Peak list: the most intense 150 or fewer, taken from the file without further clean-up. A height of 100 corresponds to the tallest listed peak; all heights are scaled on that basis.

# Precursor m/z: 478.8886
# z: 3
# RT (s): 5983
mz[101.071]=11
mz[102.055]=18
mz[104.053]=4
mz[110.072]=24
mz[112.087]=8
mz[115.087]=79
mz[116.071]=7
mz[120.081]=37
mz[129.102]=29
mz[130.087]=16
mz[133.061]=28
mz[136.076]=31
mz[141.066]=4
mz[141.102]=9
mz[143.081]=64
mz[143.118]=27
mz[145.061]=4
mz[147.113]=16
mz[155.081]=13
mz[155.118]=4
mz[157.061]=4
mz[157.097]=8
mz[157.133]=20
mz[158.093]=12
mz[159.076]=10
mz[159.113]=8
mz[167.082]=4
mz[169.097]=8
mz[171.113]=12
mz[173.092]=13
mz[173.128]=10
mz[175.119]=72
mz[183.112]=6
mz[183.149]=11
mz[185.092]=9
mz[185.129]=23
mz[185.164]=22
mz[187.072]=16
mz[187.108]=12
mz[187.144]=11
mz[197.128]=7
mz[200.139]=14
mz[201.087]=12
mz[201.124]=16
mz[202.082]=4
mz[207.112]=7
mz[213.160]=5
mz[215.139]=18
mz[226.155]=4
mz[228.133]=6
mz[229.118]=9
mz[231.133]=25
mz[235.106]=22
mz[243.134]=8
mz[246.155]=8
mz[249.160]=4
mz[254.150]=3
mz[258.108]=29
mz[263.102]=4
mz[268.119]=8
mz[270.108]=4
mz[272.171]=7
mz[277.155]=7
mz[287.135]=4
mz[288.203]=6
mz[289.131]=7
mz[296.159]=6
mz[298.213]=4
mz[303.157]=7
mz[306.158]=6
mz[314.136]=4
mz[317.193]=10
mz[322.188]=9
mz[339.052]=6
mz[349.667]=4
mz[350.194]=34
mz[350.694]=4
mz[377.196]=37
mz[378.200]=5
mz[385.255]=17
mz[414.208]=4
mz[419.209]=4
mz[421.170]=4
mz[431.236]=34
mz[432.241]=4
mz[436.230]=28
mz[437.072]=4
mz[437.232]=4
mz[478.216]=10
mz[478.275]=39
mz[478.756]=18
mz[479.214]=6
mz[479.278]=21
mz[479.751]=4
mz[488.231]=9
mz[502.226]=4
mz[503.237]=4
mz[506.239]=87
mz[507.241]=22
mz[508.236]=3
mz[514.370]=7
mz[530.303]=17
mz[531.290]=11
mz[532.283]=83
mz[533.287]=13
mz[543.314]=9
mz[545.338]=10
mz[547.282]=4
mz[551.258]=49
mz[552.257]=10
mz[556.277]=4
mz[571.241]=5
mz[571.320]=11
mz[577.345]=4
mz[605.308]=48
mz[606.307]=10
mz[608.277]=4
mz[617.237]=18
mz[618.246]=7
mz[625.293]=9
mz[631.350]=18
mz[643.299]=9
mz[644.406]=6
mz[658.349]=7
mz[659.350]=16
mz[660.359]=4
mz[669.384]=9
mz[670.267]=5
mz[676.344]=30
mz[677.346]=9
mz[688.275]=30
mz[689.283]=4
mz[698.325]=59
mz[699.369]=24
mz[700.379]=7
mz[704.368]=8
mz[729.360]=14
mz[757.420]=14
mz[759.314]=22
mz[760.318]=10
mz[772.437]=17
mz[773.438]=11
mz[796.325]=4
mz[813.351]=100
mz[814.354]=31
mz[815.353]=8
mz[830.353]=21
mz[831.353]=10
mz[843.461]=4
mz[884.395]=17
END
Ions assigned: 102.06 -> immonium E | 104.05 -> immonium M | 112.09 -> immonium R-NH3 | 158.09 -> y1-NH3 | 159.11 -> a1 | 175.12 -> y1 | 258.11 -> internal ADA | 289.13 -> y2-NH3 | 303.16 -> y5(2+) | 306.16 -> y2 | 377.20 -> y3 | 378.20 -> y3 iso1 | 488.23 -> y4-H2O | 506.24 -> y4 | 507.24 -> y4 iso1 | 605.31 -> y5 | 606.31 -> y5 iso1 | 617.24 -> b5 | 618.25 -> b5 iso1 | 670.27 -> b6-H2O | 676.34 -> y6 | 677.35 -> y6 iso1 | 688.28 -> b6 | 689.28 -> b6 iso1 | 759.31 -> b7 | 760.32 -> b7 iso1 | 830.35 -> b8 | 831.35 -> b8 iso1
Top hit: K(cm)DEADAAAVEAMR
Probability: 70%

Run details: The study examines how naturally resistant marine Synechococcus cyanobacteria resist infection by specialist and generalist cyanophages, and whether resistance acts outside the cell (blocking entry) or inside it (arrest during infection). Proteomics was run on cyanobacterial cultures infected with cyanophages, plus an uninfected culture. The sample: organism: Synechococcus; treatment: cyanophage infection. For digestion, trypsin was used. The fragmentation method was HCD, and the measurements were made on Q Exactive.